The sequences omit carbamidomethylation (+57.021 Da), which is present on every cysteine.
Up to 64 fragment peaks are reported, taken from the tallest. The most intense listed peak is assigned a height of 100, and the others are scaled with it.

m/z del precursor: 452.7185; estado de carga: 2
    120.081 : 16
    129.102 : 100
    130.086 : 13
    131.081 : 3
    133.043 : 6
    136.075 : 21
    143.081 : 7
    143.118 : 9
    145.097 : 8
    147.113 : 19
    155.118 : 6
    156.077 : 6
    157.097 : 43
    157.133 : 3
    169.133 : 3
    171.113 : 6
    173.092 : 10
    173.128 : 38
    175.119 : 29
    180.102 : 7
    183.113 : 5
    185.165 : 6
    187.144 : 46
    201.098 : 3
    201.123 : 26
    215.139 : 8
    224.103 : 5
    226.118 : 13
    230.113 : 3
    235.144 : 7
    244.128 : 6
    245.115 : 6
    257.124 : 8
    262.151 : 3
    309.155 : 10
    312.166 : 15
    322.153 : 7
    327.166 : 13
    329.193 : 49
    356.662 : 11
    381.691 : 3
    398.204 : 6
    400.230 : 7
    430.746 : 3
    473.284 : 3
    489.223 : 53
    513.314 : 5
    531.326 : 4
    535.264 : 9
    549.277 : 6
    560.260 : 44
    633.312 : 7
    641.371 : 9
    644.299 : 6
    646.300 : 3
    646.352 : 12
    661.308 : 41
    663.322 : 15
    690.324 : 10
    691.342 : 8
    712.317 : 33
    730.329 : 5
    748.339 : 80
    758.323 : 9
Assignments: y1 at 175.119; y3 at 329.193; y4 at 489.223; y4(2+) at 245.115; y5 at 560.260; y6 at 661.308; y7 at 748.339; b1 at 157.097; b2 at 244.128; y3-NH3 at 312.166; y6-H2O(2+) at 322.153; b2-H2O at 226.118; b3-H2O at 327.166; b4-H2O at 398.204; a1 at 129.102; internal TA-CO at 145.097; internal TA at 173.092; imm C(cam) at 133.043
Suggested sequence: (+43.01)-LSTACPGR, probability 0.90
PTMs: carbamylation on the N-terminus
Elemental formula: C35H61N13O13S
Calculated mass: 903.4233 Da
Explained intensity: 54%
Bonds covered: 6 of 7
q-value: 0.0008
From protein: Exportin-2 (CSE1L, P55060)
Location: 935-942
Taxon: Homo sapiens

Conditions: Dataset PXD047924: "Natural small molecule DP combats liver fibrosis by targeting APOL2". Sampled organism(s): Homo sapiens. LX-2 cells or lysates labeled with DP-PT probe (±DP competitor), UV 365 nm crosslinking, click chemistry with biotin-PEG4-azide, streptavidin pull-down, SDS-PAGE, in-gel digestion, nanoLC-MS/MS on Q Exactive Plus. Conditions of this sample: strain: LX-2; material: hepatic stellate cells (live-cell labeling); comparison: 10 µM DP-PT probe versus no-probe control. The peptides result from digestion with trypsin. Fragmentation was done with HCD.